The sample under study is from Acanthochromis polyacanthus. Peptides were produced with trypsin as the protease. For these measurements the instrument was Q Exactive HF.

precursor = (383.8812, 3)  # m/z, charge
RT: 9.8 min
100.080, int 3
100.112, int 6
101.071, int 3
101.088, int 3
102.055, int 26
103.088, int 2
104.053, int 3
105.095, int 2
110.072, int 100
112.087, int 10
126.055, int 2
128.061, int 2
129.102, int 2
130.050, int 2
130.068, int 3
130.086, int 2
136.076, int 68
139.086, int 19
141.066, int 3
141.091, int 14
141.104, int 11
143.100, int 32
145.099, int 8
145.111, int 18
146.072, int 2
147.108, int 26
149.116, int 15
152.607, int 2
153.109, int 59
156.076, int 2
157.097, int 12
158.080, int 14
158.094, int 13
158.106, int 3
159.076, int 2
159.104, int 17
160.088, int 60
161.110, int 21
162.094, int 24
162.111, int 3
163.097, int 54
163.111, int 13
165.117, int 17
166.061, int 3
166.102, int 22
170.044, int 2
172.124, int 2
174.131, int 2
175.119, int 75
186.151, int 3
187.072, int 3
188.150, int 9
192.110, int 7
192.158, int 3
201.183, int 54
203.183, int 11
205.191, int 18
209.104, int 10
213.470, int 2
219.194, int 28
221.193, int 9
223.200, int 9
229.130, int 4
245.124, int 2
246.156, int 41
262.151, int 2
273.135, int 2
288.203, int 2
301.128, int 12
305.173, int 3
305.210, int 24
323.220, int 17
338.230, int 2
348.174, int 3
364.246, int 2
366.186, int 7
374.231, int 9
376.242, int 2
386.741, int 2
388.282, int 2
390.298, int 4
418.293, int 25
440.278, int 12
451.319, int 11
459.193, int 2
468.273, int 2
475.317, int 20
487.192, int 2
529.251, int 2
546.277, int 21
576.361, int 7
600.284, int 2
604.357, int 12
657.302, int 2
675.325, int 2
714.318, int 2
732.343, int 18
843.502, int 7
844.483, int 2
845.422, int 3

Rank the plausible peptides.
[+304.2054]-LGEYHAR 0.99

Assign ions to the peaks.
102.055 = immonium E, 110.072 = immonium H, 112.087 = immonium R-NH3, 136.076 = immonium Y, 158.094 = y1-NH3, 175.119 = y1, 192.110 = y3^2+, 229.130 = y2-NH3, 246.156 = y2, 305.210 = whole tag, 366.186 = y3-NH3, 390.298 = a1, 418.293 = b1, 475.317 = b2, 487.192 = internal GEYH, 529.251 = y4-NH3, 546.277 = y4, 576.361 = a3, 604.357 = b3, 657.302 = y5-H2O, 675.325 = y5, 714.318 = y6-H2O, 732.343 = y6

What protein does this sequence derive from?
Glutathione S-transferase rho (A0A3Q1H9X2), residues 184 to 190.

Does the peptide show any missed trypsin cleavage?
Missed sites: 0.

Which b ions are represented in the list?
b1, b2 and b3.

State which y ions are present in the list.
y1, y2, y3, y4, y5 and y6.